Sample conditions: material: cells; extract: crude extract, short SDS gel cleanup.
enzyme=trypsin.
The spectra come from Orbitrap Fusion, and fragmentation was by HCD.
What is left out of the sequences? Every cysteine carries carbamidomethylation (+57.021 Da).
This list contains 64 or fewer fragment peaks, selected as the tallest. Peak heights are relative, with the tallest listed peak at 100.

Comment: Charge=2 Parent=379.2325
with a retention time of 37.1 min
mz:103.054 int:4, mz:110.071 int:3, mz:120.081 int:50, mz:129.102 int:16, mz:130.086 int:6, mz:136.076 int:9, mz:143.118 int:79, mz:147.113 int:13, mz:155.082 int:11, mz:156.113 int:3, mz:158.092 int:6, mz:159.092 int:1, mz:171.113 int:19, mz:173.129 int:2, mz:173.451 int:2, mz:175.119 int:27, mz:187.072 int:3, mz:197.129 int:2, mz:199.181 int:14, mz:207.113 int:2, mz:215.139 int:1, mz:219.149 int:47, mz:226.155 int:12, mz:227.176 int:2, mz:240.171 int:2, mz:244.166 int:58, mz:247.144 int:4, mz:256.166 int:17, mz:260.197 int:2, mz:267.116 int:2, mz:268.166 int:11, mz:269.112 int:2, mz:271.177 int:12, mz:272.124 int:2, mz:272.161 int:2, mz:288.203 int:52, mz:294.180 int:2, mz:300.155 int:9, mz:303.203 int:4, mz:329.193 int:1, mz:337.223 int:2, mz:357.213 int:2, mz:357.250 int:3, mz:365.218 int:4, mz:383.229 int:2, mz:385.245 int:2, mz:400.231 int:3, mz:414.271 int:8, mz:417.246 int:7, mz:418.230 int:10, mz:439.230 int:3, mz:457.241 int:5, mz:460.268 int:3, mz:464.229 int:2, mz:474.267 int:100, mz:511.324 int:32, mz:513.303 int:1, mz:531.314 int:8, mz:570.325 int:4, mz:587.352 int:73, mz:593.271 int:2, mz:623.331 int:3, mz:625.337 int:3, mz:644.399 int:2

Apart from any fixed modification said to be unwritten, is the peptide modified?
No modification to report.

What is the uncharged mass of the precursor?
756.450 Da, from (m/z − 1.00728) × 2.

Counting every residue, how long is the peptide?
A total of 7 residues.

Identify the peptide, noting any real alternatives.
GLIGEIR
Probability: 0.99

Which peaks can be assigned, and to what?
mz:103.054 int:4 unknown, mz:110.071 int:3 unknown, mz:120.081 int:50 unknown, mz:129.102 int:16 unknown, mz:130.086 int:6 unknown, mz:136.076 int:9 unknown, mz:143.118 int:79 a2, mz:147.113 int:13 unknown, mz:155.082 int:11 unknown, mz:156.113 int:3 unknown, mz:158.092 int:6 y1-NH3, mz:159.092 int:1 unknown, mz:171.113 int:19 b2, mz:173.129 int:2 unknown, mz:173.451 int:2 unknown, mz:175.119 int:27 y1, mz:187.072 int:3 internal-GE, mz:197.129 int:2 unknown, mz:199.181 int:14 internal-LI-CO, mz:207.113 int:2 unknown, mz:215.139 int:1 unknown, mz:219.149 int:47 unknown, mz:226.155 int:12 unknown, mz:227.176 int:2 internal-LI, mz:240.171 int:2 unknown, mz:244.166 int:58 unknown, mz:247.144 int:4 unknown, mz:256.166 int:17 unknown, mz:260.197 int:2 unknown, mz:267.116 int:2 unknown, mz:268.166 int:11 unknown, mz:269.112 int:2 unknown, mz:271.177 int:12 y2-NH3, mz:272.124 int:2 unknown, mz:272.161 int:2 unknown, mz:288.203 int:52 y2, mz:294.180 int:2 y5 2+, mz:300.155 int:9 internal-IGE, mz:303.203 int:4 unknown, mz:329.193 int:1 unknown, mz:337.223 int:2 unknown, mz:357.213 int:2 unknown, mz:357.250 int:3 unknown, mz:365.218 int:4 unknown, mz:383.229 int:2 unknown, mz:385.245 int:2 unknown, mz:400.231 int:3 unknown, mz:414.271 int:8 unknown, mz:417.246 int:7 y3, mz:418.230 int:10 unknown, mz:439.230 int:3 unknown, mz:457.241 int:5 y4-NH3, mz:460.268 int:3 unknown, mz:464.229 int:2 unknown, mz:474.267 int:100 y4, mz:511.324 int:32 unknown, mz:513.303 int:1 unknown, mz:531.314 int:8 unknown, mz:570.325 int:4 y5-NH3, mz:587.352 int:73 y5, mz:593.271 int:2 unknown, mz:623.331 int:3 unknown, mz:625.337 int:3 unknown, mz:644.399 int:2 unknown